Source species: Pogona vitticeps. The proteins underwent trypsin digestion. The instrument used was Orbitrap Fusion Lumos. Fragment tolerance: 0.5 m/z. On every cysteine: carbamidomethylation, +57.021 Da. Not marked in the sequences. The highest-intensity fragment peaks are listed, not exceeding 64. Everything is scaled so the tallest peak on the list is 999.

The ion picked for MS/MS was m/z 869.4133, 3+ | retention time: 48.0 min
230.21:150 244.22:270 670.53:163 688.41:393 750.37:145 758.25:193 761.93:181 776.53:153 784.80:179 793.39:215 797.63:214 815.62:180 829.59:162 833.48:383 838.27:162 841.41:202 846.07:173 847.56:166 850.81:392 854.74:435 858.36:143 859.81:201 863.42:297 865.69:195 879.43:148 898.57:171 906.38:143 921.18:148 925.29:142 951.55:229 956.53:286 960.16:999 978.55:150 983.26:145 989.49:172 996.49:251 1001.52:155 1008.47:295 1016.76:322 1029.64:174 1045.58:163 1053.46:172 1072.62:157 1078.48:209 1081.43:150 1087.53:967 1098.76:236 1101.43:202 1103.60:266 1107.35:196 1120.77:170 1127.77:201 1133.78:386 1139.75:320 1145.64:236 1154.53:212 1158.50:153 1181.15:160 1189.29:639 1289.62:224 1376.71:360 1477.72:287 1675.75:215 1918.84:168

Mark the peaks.
244.22 -> y(2), 793.39 -> y(6), 956.53 -> y(7), 1103.60 -> y(8), 1289.62 -> y(10), 1376.71 -> y(11), 1477.72 -> y(12), 1918.84 -> y(16), 960.16 -> y(16) 2+, 1016.76 -> y(17) 2+, 1081.43 -> y(18) 2+, 1145.64 -> y(19) 2+, 1189.29 -> y(20) 2+, 230.21 -> b(2), 688.41 -> b(6), 1001.52 -> b(9), 776.53 -> y(6)-NH3, 1675.75 -> y(14)-NH3, 898.57 -> b(16)-H2O 2+, 863.42 -> parent-H2O 3+

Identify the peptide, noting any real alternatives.
#1 TKSEELPESQTSGEFYEKYEPK - 0.99

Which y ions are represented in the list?
y2, y6, y7, y8, y10, y11, y12, y16, y17, y18, y19 and y20.

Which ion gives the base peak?
The peak at m/z 960.16 belongs to y(16) 2+, i.e. the last 16 residues (PESQTSGEFYEKYEPK), charge 2+.

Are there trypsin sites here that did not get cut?
2 skipped, after K2 and K18.

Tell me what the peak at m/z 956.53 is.
Identity of m/z 956.53: y(7) - the last 7 residues (YEKYEPK), charge 1+.